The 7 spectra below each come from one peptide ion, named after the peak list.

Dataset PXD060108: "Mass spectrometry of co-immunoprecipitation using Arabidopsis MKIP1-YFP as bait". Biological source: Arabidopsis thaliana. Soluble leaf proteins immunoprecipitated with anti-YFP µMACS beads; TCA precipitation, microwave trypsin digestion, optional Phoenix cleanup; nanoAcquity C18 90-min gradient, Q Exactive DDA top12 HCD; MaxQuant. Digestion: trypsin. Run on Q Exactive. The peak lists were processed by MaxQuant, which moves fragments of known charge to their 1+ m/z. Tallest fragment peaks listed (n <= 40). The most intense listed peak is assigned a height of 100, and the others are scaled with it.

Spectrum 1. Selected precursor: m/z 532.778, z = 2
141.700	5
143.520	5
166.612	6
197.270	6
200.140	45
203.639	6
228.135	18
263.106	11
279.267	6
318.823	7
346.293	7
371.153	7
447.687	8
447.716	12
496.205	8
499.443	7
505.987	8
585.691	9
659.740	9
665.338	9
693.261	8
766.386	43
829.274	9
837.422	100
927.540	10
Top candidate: NLATASNFAR
Confidence: 90%
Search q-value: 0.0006
Neutral mass: 1063.541 Da
Fragment ions:
a2: 200.14
b2: 228.14
y6: 665.34
y7: 766.39
y8: 837.42

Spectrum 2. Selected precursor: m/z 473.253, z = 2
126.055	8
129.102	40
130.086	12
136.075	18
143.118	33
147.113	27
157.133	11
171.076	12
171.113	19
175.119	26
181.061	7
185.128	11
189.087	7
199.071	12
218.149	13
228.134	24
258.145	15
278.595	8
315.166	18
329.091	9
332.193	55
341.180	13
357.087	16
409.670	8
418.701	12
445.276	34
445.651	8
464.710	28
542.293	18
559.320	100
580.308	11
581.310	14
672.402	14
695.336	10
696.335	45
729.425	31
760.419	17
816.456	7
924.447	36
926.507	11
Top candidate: ESGLNINAK
Confidence: 99%
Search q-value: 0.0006
Neutral mass: 944.491 Da
Fragment ions:
y1-H2O: 129.10
y1-NH3: 130.09
int GL-CO: 143.12
y1: 147.11
int GL: 171.11
a2: 189.09
b2-H2O: 199.07
y2: 218.15
int LN: 228.13
int SGL: 258.15
y3-NH3: 315.17
y3: 332.19
y4: 445.28
y5-NH3: 542.29
y5: 559.32
y6: 672.40
y7: 729.43
y8: 816.46

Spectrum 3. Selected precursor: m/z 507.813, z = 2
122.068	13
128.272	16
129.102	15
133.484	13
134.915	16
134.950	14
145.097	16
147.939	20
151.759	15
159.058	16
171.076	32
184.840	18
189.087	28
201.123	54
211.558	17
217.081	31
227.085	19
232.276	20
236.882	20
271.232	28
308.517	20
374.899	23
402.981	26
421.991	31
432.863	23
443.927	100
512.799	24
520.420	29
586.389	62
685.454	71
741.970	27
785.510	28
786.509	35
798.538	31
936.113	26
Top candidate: TDIVNLLVK
Confidence: 90%
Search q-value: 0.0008
Neutral mass: 1013.611 Da
Fragment ions:
y1-H2O: 129.10
a2: 189.09
b2: 217.08
y5: 586.39
y6: 685.45
y7: 798.54

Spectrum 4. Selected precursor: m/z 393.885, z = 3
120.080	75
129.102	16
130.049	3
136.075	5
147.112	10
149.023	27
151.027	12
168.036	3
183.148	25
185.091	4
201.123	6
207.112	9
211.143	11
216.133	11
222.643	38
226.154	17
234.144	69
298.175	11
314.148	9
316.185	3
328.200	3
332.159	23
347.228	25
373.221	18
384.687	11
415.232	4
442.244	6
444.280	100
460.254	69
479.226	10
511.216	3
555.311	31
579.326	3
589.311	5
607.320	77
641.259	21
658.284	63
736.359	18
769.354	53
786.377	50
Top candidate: KPSFFEPISK
Confidence: 99%
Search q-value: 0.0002
From protein: Protein TIC 214 (TIC214, P56785)
Position in protein: 903-912
Neutral mass: 1178.633 Da
Fragment ions:
imm(F): 120.08
y1-H2O: 129.10
y1: 147.11
int PI-CO: 183.15
int PS: 185.09
int IS: 201.12
int PI: 211.14
y2-H2O: 216.13
y4²⁺: 222.64
b2: 226.15
y2: 234.14
int PIS: 298.18
int PSF-H2O: 314.15
int PSF: 332.16
y3: 347.23
b4-H2O: 442.24
y4: 444.28
b4: 460.25
int PSFF: 479.23
int SFFE: 511.22
y5-H2O: 555.31
a5: 579.33
b5-H2O: 589.31
b5: 607.32
b6: 736.36

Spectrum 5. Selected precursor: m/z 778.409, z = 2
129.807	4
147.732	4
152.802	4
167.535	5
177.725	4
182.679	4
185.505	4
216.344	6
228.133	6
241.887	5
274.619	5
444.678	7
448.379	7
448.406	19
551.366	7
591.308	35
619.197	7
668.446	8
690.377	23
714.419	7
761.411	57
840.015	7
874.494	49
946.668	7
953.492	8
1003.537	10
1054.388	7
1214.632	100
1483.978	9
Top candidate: LNNPNEIAVSSIER
Confidence: 99%
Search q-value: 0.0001
Neutral mass: 1554.803 Da
Fragment ions:
b2: 228.13
y5: 591.31
y6: 690.38
y7: 761.41
y8: 874.49
y9: 1003.54
y11: 1214.63

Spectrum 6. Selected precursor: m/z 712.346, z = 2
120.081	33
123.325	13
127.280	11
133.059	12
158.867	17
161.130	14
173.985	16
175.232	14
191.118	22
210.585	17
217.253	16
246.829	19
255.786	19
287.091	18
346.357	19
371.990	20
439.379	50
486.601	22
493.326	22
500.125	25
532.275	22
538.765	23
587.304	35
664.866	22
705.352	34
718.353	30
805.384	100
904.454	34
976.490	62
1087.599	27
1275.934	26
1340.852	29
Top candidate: AFETAVSWLEDR
Confidence: 90%
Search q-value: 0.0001
Neutral mass: 1422.677 Da
Fragment ions:
imm(F): 120.08
a2: 191.12
y4: 532.28
y9²⁺: 538.77
y5: 718.35
y6: 805.38
y7: 904.45

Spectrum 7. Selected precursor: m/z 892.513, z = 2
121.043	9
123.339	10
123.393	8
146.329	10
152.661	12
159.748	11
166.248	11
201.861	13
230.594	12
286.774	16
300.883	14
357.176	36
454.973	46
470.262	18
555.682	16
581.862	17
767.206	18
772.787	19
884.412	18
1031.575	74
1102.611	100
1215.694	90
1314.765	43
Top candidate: ENLIVLASSVDLLLER
Confidence: 90%
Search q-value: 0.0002
Neutral mass: 1783.011 Da
Fragment ions:
b3: 357.18
b4: 470.26
y9: 1031.58
y10: 1102.61
y11: 1215.69
y12: 1314.77